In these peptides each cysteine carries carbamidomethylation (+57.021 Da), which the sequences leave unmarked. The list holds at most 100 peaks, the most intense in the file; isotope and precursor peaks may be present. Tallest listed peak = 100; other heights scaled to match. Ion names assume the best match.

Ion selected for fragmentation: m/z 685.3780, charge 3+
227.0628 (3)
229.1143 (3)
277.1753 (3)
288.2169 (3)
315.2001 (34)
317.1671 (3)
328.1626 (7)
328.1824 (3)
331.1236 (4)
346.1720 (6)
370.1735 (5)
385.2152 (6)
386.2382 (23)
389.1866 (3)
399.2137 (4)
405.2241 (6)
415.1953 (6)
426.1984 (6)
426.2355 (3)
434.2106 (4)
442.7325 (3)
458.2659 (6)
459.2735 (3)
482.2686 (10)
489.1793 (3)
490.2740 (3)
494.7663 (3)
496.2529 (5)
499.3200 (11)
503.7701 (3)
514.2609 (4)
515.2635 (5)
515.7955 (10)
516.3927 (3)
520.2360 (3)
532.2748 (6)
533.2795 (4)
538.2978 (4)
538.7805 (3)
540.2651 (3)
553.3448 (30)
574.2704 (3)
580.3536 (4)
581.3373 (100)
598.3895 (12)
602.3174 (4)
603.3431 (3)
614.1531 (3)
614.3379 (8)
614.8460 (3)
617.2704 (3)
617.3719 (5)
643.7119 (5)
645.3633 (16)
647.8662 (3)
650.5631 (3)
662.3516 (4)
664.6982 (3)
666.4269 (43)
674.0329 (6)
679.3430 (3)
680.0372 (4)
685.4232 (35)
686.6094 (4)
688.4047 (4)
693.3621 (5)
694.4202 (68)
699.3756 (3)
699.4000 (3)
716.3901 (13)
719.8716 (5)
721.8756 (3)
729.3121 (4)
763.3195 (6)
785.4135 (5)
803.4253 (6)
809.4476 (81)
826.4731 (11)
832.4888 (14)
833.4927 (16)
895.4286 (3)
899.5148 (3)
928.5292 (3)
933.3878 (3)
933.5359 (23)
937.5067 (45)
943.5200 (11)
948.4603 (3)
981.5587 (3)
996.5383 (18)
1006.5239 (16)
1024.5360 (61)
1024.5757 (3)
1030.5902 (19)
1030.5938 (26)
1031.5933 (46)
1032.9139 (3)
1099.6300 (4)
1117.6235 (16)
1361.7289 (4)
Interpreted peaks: {"315.2001": "y3 +PAK", "386.2382": "y4 +A", "499.3200": "y5 +L", "598.3895": "y6 +V", "832.4888": "y8 +FS", "933.5359": "y9 +T", "1030.5938": "y10 +P", "515.7955": "y10(2+)", "1117.6235": "y11 +S", "385.2152": "b3 +IRD", "482.2686": "b4 +P", "581.3373": "b5 +V", "694.4202": "b6 +I", "809.4476": "b7 +D", "405.2241": "b7(2+)", "937.5067": "b8 +Q", "1024.5360": "b9 +S", "458.2659": "y9-H2O(2+)", "614.3379": "y12-H2O(2+)", "1006.5239": "b9-H2O", "503.7701": "b9-H2O(2+)", "719.8716": "b13-H2O(2+)", "553.3448": "a5", "666.4269": "a6", "996.5383": "a9", "328.1626": "internal PTF-H2O", "328.1824": "internal VID", "331.1236": "internal DQS", "346.1720": "internal PTF", "532.2748": "internal PTFSV", "533.2795": "internal PTFSV iso1"}
Peptide call: IRDPVIDQSPTFSVLAPAK [very high, 99%]
Mods: none; Chemical formula: C93H152N24O28; Calculated monoisotopic mass: 2053.1208 Da; Explained intensity: 65%; Protein match: Complement C3-like (LOC113065133, A0A6P6M5W1); Residues: 25-43; Precursor neutral mass: 2053.112 Da; Stretches of unproven order: I1-D3, F12-S13, P17-K19

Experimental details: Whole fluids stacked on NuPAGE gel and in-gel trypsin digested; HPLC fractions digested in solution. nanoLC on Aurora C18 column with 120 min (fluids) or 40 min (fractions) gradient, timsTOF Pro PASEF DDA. Proteins were proteolysed with trypsin. Instrument | timsTOF Pro.